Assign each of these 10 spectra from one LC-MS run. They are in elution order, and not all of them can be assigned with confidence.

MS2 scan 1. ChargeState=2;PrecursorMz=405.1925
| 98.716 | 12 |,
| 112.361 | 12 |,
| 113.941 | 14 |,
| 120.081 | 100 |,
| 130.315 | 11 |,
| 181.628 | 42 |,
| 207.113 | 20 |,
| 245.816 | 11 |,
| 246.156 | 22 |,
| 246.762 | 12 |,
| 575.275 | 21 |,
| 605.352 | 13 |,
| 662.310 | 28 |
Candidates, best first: {"FSEAEAR": 0.75}
Fragment matches: imm(F) at 120.081; y6 at 662.310; y2 at 246.156; y5 at 575.275; a2 at 207.113

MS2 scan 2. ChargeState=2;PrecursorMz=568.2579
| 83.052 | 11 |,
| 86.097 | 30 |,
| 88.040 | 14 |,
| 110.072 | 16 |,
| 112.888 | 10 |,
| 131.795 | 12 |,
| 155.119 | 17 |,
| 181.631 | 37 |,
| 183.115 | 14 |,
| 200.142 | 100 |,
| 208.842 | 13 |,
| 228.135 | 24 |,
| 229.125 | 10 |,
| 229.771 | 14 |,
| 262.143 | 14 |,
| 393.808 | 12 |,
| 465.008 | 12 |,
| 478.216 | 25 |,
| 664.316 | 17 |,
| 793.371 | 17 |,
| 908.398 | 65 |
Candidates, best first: {"NLDESVTDDK": 0.90}
Theoretical neutral mass: 1134.5041 Da
Backbone bonds with an ion: 5 of 9
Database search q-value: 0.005
Fragment matches: a2 at 200.142; y8 at 908.398; imm(L/I) at 86.097; y4 at 478.216; b2 at 228.135; y7 at 793.371; y6 at 664.316; y2 at 262.143; imm(D) at 88.040

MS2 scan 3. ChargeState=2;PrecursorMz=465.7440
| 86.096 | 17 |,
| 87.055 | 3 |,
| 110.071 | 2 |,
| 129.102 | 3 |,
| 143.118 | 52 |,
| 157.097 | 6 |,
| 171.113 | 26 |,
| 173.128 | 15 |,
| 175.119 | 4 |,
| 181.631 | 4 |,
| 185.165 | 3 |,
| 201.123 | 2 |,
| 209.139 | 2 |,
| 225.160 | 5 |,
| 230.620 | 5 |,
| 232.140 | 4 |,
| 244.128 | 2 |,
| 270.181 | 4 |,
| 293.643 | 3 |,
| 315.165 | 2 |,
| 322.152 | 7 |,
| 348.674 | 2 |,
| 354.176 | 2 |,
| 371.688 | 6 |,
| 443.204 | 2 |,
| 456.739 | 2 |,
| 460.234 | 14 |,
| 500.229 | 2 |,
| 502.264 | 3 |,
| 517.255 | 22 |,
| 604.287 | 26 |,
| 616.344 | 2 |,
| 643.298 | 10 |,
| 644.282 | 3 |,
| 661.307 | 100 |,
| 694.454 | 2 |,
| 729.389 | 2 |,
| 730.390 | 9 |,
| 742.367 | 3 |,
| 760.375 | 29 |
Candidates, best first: no confident match

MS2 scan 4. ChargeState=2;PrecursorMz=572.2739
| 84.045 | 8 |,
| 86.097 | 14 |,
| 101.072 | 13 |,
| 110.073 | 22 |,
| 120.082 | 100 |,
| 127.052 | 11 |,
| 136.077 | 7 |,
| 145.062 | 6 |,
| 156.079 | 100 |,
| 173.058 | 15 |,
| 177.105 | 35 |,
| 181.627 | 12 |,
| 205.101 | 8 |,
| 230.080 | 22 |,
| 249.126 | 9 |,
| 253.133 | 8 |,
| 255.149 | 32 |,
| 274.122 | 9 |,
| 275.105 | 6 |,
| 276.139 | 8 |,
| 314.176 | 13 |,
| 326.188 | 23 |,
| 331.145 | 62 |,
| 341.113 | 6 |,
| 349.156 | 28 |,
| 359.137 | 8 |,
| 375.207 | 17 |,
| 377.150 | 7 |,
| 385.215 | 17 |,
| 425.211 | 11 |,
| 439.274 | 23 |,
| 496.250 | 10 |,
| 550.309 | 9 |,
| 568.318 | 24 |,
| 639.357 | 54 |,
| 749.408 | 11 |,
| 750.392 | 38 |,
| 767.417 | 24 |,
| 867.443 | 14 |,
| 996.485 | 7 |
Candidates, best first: unassigned

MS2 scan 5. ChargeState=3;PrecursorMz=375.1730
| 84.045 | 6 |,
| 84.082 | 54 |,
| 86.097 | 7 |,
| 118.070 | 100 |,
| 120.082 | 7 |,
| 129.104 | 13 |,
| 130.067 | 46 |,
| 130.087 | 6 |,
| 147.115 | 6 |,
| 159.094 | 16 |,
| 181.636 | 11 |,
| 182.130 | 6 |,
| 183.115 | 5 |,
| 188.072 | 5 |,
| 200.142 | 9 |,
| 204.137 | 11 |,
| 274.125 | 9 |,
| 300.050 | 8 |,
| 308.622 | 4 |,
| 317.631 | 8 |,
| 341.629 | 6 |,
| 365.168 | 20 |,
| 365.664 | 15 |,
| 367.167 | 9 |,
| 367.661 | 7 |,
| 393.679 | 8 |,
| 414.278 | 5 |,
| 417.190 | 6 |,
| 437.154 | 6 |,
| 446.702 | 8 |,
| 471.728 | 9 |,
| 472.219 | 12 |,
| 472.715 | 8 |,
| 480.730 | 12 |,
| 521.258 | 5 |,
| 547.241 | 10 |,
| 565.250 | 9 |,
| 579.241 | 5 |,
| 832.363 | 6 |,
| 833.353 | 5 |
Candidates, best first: no reliable match

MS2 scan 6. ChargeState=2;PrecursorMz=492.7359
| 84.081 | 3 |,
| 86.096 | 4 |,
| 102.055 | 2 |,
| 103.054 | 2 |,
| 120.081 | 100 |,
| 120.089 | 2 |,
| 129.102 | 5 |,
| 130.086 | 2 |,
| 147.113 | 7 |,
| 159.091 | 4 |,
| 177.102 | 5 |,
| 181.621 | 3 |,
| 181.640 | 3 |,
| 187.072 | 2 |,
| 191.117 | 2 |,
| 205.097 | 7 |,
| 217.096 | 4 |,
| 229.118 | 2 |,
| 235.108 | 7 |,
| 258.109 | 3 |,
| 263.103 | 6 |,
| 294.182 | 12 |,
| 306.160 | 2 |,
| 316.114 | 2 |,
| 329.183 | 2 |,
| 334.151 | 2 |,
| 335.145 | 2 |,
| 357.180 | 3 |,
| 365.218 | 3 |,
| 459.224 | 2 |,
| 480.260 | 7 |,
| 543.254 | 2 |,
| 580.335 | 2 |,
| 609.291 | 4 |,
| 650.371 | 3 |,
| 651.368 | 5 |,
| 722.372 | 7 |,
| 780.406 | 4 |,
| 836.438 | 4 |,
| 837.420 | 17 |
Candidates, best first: {"FDLDEAFK": 0.85}
Theoretical neutral mass: 983.4600 Da
Backbone bonds with an ion: 5 of 7
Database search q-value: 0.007
Fragment matches: imm(F) at 120.081; y2 at 294.182; y6 at 722.372; a2 at 235.108; y1 at 147.113; b2 at 263.103; y1-H2O at 129.102; imm(L/I) at 86.096; y5 at 609.291; y3 at 365.218; imm(K-NH3) at 84.081; internal-DEA at 316.114; imm(E) at 102.055; y1-NH3 at 130.086; internal-DL at 229.118

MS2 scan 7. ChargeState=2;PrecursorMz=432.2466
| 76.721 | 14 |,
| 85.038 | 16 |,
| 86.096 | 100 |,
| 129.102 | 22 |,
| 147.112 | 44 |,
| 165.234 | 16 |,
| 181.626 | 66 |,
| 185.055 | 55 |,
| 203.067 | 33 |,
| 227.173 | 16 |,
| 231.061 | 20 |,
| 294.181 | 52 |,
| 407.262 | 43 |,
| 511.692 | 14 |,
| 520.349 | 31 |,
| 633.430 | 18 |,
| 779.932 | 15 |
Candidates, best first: {"DDLILFK": 0.95}
Theoretical neutral mass: 862.4800 Da
Backbone bonds with an ion: 5 of 6
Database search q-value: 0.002
Fragment matches: imm(L/I) at 86.096; y2 at 294.181; y1 at 147.112; y3 at 407.262; a2 at 203.067; y4 at 520.349; y1-H2O at 129.102; b2 at 231.061; y5 at 633.430; internal-LI at 227.173

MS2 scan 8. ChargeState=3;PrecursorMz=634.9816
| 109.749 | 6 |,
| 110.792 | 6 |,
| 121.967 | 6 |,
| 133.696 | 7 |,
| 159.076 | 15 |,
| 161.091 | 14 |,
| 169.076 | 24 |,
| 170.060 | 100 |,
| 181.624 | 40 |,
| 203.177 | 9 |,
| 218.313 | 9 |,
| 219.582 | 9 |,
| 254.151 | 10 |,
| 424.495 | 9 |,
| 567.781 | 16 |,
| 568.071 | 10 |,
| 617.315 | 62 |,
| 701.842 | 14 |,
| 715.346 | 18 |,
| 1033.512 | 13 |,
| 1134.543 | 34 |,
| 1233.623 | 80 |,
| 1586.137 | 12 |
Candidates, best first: no confident match

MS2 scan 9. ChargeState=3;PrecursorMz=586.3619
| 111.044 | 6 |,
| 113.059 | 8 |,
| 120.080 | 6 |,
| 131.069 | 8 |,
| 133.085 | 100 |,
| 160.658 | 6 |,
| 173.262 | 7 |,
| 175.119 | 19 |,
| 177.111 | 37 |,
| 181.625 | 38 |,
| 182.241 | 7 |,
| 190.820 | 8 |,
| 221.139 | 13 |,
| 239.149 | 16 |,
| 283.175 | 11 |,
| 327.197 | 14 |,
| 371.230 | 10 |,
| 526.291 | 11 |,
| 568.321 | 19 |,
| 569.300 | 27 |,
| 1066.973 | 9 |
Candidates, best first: no peptide assigned

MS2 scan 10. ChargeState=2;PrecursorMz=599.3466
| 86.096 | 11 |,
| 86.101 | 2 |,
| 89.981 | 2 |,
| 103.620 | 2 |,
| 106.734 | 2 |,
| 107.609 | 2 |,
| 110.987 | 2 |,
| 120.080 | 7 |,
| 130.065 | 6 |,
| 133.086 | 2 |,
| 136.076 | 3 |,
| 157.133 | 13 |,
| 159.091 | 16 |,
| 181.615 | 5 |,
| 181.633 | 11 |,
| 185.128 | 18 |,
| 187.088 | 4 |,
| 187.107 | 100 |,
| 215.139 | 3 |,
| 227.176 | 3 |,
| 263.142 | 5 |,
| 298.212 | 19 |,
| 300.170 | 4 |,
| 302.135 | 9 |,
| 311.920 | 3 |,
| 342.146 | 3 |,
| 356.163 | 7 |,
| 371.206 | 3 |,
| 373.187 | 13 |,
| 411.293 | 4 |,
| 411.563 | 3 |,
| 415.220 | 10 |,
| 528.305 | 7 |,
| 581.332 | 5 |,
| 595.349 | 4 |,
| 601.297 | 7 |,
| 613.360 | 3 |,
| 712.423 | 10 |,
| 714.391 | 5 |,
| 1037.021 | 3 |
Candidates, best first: not identified

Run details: This one is from Arabidopsis thaliana. The sample: genotype: DCS1 overexpression (YFP tag); treatment: immunoprecipitation bait DCS1 (YFP tag). The digestion used trypsin. Instrument: Orbitrap Fusion, HCD.